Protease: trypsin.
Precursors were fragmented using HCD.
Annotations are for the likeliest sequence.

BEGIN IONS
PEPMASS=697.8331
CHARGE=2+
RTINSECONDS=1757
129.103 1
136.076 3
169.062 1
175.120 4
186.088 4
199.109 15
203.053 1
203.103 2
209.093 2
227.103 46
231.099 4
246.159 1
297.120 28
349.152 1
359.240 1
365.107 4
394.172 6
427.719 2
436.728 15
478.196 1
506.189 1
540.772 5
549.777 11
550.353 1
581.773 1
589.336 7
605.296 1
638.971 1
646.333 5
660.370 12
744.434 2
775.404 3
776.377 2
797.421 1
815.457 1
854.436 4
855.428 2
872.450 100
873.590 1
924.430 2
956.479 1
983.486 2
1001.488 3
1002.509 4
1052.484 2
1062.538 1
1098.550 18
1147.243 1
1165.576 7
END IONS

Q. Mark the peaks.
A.
175.120 y_1
246.159 y_2
359.240 y_3
589.336 y_5
660.370 y_6
775.404 y_7
872.450 y_8
436.728 y_8^2+
1001.488 y_9
1098.550 y_10
549.777 y_10^2+
169.062 b_2
297.120 b_3
394.172 b_4
854.436 y_8-H2O
855.428 y_8-NH3
427.719 y_8-H2O^2+
983.486 y_9-H2O
540.772 y_10-H2O^2+
605.296 y_11-NH3^2+
506.189 b_5-NH3
186.088 int. GQ
199.109 int. PE-CO
203.103 int. TE-CO
209.093 int. PE-H2O
227.103 int. PE
231.099 int. TE

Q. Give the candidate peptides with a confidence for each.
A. (pyro)-QGQPEPDATELAR (99%)

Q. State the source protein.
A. snRNA-activating protein complex subunit 2 (SNAPC2, Q13487), residues 40 to 52.